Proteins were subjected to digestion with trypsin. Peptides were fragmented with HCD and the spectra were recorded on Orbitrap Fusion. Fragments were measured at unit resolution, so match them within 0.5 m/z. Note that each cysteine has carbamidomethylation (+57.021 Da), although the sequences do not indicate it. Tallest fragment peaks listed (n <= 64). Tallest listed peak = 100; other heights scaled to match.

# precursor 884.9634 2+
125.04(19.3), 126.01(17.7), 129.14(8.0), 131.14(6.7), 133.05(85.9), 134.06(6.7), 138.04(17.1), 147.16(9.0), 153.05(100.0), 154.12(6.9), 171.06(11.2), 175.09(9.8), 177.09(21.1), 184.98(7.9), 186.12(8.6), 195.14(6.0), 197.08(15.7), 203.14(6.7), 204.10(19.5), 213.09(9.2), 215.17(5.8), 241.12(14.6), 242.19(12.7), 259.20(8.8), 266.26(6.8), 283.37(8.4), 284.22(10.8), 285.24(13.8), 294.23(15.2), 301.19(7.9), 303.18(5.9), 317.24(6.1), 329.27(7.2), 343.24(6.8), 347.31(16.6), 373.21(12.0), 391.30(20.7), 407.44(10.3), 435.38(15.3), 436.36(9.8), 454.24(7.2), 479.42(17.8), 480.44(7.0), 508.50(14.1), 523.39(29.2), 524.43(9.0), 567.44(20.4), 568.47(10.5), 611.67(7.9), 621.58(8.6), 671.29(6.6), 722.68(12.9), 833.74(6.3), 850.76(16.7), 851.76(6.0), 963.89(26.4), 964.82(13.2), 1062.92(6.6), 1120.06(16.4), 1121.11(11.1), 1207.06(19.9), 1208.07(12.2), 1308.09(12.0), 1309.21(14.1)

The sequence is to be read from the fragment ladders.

The 2+ precursor ion, m/z 884.9634, has neutral mass 1767.912 Da.

y-ion ladder, read starting at the C-terminus, from H2O plus a proton (19.018):
y1 147.16: +128.14 = K/Q
y2 294.23: +147.07 = F
y3 407.44: +113.21 = L/I
y4 508.50: +101.06 = T
y5 621.58: +113.08 = L/I
y6 722.68: +101.10 = T
y7 850.76: +128.08 = K/Q
y8 963.89: +113.13 = L/I
y9 1062.92: +99.03 = V
y10 1120.06: +57.14 = G
y11 1207.06: +87.00 = S
y12 1308.09: +101.03 = T
Subtract the last y ion from the whole peptide (MH+): 460.83 = residues left unassigned

Combined: (460.83 Da)TSGVL(K/Q)TLTLF(K/Q). These steps give only the mass of each gap. Each L may be isoleucine.

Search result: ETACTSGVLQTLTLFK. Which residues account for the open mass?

Gap 460.83 -> ETAC(+57.02) (461.158)
Peptide mass: 1767.908 Da (calculated).

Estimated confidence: 99%
Marked peaks:
147.16	y1+
203.14	a2+
284.22	b3-H2O+
294.23	y2+
407.44	y3+
508.50	y4+
621.58	y5+
722.68	y6+
833.74	y7-NH3+
850.76	y7+
851.76	y7+ isotope
963.89	y8+
964.82	y8+ isotope
1062.92	y9+
1120.06	y10+
1121.11	y10+ isotope
1207.06	y11+
1208.07	y11+ isotope
1308.09	y12+